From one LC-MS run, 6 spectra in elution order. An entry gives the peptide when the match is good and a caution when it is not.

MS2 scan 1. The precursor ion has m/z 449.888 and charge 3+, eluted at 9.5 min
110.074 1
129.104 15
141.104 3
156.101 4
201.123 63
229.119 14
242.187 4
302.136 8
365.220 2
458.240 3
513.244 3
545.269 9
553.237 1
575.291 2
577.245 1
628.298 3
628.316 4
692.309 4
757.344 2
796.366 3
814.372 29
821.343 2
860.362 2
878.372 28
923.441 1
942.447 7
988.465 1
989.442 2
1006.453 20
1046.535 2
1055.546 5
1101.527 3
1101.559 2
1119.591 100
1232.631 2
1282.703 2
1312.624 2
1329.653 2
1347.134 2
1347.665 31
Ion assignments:
302.136 y3
458.240 y4
545.269 y5
692.309 y6
821.343 y7
878.372 y8
1006.453 y9
1232.631 y11
229.119 b2
1046.535 b9
814.372 y8-CH4SO
860.362 y8-H2O
988.465 y9-H2O
989.442 y9-NH3
1055.546 y10-CH4SO
1101.527 y10-H2O
201.123 a2
1347.665 p
242.187 internal IK
Proposed peptides:
1. DIIKGEM[Oxidation]SRPGE | 0.99
From protein: Prosaposin (PSAP, P07602)

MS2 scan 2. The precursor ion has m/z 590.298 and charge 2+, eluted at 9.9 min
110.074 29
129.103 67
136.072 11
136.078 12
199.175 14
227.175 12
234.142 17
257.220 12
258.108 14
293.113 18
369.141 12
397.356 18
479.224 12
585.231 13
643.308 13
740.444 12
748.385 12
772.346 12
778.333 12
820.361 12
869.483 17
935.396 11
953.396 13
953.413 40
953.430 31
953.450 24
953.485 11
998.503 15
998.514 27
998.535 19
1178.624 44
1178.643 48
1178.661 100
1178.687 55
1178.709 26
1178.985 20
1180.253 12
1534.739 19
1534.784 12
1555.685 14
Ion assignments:
953.413 y7
227.175 b2
740.444 b6
869.483 b7
998.514 b8
293.113 y2-H2O
935.396 y7-H2O
136.078 imm. Y
Proposed peptides:
1. ILKQEQEEY | 0.70

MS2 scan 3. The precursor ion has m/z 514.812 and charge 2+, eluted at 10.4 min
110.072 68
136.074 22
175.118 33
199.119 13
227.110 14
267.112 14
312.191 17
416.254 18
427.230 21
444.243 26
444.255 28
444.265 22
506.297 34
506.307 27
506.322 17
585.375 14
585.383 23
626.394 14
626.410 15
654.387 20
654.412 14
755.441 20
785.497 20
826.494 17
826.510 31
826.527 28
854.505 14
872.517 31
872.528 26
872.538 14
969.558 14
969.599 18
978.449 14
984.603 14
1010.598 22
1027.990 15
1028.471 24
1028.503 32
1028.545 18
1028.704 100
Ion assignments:
175.118 y1
585.375 y5
785.497 y7
872.517 y8
444.255 b4
654.387 b6
755.441 b7
854.505 b8
227.110 b2-NH3
427.230 b4-NH3
626.394 a6
826.510 a8
506.297 p-NH3++
312.191 internal PIT
Proposed peptides:
1. RSSIPITVR | 0.95
From protein: DNA replication licensing factor MCM5 (MCM5, P33992)

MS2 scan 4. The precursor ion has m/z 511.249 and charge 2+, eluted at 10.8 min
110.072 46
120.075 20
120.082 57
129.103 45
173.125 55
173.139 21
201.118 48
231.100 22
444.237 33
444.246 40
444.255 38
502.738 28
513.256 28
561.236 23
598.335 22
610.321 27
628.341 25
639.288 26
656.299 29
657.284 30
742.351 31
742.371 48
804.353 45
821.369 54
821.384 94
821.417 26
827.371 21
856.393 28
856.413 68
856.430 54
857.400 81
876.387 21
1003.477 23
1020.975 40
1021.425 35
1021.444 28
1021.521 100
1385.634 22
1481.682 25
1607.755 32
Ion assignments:
821.384 y7
444.246 b4
628.341 b6
742.371 b7
856.413 b8
561.236 y5-NH3
804.353 y7-NH3
610.321 b6-H2O
173.125 a2
502.738 p-NH3++
120.082 imm. F
Proposed peptides:
1. SLKDPSNNF | 0.95
From protein: CASP8 and FADD-like apoptosis regulator (CFLAR, O15519)

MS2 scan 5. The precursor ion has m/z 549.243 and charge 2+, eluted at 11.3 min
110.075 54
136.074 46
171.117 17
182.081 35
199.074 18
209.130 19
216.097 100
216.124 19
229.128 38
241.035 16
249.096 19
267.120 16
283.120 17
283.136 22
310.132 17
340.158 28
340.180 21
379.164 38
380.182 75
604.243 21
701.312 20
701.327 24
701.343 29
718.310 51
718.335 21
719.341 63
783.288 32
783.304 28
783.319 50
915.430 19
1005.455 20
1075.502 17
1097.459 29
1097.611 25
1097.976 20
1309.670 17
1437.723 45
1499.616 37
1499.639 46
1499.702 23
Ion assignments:
182.081 y1
380.182 y3
719.341 y7
216.097 b2
379.164 b3
718.310 b7
701.327 y7-H2O
199.074 b2-NH3
136.074 imm. Y
Proposed peptides:
1. SQYPGGQPTY | 0.80

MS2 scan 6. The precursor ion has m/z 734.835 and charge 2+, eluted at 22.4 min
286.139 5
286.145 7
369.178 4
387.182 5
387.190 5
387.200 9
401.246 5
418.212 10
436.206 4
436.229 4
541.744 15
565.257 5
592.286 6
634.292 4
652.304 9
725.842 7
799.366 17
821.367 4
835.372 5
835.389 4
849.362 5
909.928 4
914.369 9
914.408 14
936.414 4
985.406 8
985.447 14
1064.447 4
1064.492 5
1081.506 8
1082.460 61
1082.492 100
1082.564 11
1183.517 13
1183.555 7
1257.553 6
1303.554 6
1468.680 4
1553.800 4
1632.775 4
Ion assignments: no ion series assigned
Proposed peptides: no peptide assigned

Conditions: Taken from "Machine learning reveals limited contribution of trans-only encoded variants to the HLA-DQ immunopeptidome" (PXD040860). Derived from Homo sapiens. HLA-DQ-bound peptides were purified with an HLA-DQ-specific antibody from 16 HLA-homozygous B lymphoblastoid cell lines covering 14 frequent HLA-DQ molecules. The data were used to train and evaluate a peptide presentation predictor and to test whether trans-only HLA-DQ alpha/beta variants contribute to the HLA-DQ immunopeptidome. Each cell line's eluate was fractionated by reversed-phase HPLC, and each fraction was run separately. Recorded for this sample: run type: fraction series; strain: IHW09072; material: HLA-homozygous B lymphoblastoid cells; medium: RPMI with 15% fetal bovine serum and sodium pyruvate; extract: HLA-DQ-bound peptides (SPVL3 antibody affinity eluate); fraction: RP-HPLC fraction 17. These are peptides measured without any protease digest. Analysis was carried out on TripleTOF 5600.